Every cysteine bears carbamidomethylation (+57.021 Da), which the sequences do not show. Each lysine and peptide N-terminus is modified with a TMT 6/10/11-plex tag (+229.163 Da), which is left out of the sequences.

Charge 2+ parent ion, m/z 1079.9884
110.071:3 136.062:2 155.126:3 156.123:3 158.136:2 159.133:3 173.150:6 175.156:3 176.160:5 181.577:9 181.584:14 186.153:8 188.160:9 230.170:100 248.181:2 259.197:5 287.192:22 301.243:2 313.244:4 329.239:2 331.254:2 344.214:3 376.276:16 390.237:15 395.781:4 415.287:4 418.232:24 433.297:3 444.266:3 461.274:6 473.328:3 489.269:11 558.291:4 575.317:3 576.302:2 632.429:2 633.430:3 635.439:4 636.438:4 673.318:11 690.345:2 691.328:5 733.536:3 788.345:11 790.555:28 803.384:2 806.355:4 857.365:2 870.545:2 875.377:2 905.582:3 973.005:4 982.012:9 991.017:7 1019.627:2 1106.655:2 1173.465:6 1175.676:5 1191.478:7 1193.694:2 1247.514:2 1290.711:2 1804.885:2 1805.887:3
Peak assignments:
230.170,intact tag
259.197,a1+
287.192,b1+
376.276,y1+
390.237,a2+
418.232,b2+
461.274,a3+
489.269,b3+
558.291,b4-H2O+
576.302,b4+
673.318,b5-H2O+
691.328,b5+
733.536,y2+
788.345,b6-H2O+
790.555,y3+
806.355,b6+
875.377,b7-H3PO4+
905.582,y4+
1019.627,y5+
Leading candidate: GMASDDS(ph)S(ph)NDGKK [low]; alternatively GMAS(ph)DDS(ph)SNDGKK [very low]; alternatively GMAS(ph)DDSS(ph)NDGKK [very low]
Protein match: TOM1-like protein, putative (PF3D7_1307700, Q8IEN8)
Residues: 65-77
Organism: Plasmodium falciparum

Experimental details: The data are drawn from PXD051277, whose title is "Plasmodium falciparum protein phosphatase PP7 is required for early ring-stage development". Biological source: Plasmodium falciparum 3D7. Sample details: strain: 3D7 DiCre PP7-HA:loxP; material: schizonts (saponin-lysed parasite pellet); medium: RPMI 1640 with Albumax II in human erythrocytes; extract: SMOAC phosphopeptide enrichment, basic reversed-phase fractionation; tmt channels: vehicle (DMSO) vs rapamycin-induced PP7 disruption, 5 each; fraction: fraction 4. Protein cleavage by trypsin. Tandem mass spectra were obtained on Orbitrap Eclipse by means of HCD fragmentation.